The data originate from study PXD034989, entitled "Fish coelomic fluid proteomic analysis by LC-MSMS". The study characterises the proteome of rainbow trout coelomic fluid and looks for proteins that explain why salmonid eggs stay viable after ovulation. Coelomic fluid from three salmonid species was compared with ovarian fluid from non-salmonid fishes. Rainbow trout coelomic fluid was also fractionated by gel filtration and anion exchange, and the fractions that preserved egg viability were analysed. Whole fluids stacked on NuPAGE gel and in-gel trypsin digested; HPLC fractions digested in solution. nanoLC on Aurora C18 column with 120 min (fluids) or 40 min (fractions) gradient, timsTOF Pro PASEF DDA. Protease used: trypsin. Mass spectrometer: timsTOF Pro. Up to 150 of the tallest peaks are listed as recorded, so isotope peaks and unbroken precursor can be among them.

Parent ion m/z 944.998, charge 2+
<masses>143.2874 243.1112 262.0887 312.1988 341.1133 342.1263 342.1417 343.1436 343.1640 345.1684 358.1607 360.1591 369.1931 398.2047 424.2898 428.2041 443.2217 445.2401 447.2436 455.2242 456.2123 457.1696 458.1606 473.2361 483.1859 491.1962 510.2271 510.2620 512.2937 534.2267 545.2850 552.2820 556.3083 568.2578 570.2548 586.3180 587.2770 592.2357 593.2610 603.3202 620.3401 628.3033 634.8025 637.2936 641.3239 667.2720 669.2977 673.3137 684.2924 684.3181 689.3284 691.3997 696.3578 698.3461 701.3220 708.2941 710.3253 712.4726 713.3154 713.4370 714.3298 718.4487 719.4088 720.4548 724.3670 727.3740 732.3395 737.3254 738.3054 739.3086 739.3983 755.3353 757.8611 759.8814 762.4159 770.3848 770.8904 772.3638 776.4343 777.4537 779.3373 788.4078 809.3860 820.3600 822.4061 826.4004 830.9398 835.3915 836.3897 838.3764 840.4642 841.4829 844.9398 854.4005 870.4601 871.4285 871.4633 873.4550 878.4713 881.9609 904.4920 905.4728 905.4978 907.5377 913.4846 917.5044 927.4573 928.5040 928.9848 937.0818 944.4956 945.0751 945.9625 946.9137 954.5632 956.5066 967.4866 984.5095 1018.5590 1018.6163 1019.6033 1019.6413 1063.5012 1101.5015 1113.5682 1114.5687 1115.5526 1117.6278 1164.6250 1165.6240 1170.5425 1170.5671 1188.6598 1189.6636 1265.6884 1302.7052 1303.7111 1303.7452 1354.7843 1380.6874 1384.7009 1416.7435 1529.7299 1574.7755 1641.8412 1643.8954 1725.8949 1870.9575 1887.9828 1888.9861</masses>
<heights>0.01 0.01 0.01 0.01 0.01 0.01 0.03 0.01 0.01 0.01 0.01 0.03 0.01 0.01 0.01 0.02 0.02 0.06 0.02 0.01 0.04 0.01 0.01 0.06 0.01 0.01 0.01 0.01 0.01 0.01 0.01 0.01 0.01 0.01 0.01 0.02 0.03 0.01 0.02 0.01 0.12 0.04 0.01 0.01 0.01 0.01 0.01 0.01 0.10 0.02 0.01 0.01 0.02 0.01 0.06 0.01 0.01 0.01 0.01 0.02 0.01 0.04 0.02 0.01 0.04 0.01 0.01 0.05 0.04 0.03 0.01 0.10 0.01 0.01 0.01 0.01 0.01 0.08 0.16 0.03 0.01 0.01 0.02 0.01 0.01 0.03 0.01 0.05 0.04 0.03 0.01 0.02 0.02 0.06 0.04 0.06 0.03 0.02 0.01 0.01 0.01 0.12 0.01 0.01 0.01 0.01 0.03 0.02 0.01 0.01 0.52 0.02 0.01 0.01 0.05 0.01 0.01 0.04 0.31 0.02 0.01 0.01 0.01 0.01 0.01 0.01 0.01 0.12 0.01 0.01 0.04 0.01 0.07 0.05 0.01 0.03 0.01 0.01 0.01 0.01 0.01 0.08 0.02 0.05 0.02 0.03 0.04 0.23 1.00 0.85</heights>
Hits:
1) GSTNINNAVLEGVNM[Oxidation]LVK: confident
Theoretical neutral mass: 1887.9724 Da | Explained intensity: 45% | Bonds covered: 10 of 17 | Order not fixed by the main ion series: G1-T3, N4-I5, N14-K18
Fragment assignments: b4-H2O (342.1417), b4-H2O 13C (343.1436), int(TNIN) (443.2217), a5 (445.2401), b5-H2O (455.2242), b5-NH3 (456.2123), b5 (473.2361), b6-NH3 (570.2548), y11-NH3 2+ (586.3180), b6 (587.2770), y5-NH3 (603.3202), y5 (620.3401), b7-NH3 (684.2924), b7 (701.3220), y6 (719.4088), b8-NH3 (755.3353), b8 (772.3638), y7 (776.4343), b9-NH3 (854.4005), b9 (871.4285), y8 (905.4728), y9-CH4SO (954.5632), b10-NH3 (967.4866), b10 (984.5095), y9 (1018.5590), b11 (1113.5682), b11 13C (1114.5687), y10 (1117.6278), b12 (1170.5671), y11 (1188.6598), y11 13C (1189.6636), y12 (1302.7052), y12 13C (1303.7111), y13 (1416.7435), y15 (1643.8954), prec (1888.9861)
Another precursor seems to contribute: SILGHDTPDYAPLTFLK/2 at m/z 944.50, with y6 (718.4487), y10 (1164.6250), b11 (1170.5425), y14 (1574.7755)